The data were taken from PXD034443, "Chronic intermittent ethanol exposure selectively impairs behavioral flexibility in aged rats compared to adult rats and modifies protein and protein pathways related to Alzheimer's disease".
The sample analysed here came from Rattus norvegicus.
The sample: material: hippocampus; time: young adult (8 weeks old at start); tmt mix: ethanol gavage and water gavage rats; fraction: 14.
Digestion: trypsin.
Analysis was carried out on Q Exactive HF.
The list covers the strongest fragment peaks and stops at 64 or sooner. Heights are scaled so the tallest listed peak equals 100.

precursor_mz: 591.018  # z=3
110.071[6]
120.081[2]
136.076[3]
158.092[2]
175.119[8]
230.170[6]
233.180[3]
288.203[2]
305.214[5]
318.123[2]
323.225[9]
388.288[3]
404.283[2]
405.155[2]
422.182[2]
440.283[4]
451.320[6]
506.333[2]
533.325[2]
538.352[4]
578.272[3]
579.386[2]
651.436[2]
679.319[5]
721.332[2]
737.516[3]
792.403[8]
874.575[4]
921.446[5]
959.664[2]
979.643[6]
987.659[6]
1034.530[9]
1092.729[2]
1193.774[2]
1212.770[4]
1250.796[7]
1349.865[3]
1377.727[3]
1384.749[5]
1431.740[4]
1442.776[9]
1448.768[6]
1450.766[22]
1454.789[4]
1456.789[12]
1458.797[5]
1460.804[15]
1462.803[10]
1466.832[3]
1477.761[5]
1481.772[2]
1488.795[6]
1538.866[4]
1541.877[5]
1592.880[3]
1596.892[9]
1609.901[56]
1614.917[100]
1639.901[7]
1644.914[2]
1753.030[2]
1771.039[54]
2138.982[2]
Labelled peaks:
* 175.119 = y1
* 422.182 = y3
* 578.272 = y5
* 679.319 = y6
* 792.403 = y7
* 921.446 = y8
* 1034.530 = y9
* 737.516 = b1
* 979.643 = b3
* 1092.729 = b4
* 1193.774 = b5
* 1250.796 = b6
* 1349.865 = b7
* 158.092 = y1-17
* 318.123 = y2-17
* 405.155 = y3-17
* 538.352 = b4-17^2
* 1771.039 = prec
* 305.214 = intact tag
Leading candidate: [+304.2071]-K[+304.2071]LEITGVSC[+57.0215]R
Est. probability: 90%
PTMs: a TMTpro tag on the N-terminus, a TMTpro tag on K1 and carbamidomethylation on C9
Chemical formula: C64[13C]14H137N17[15N]4O22S
Share of listed intensity explained: 27%
Backbone bonds with an ion: 8 of 9
Measured neutral mass: 1770.032 Da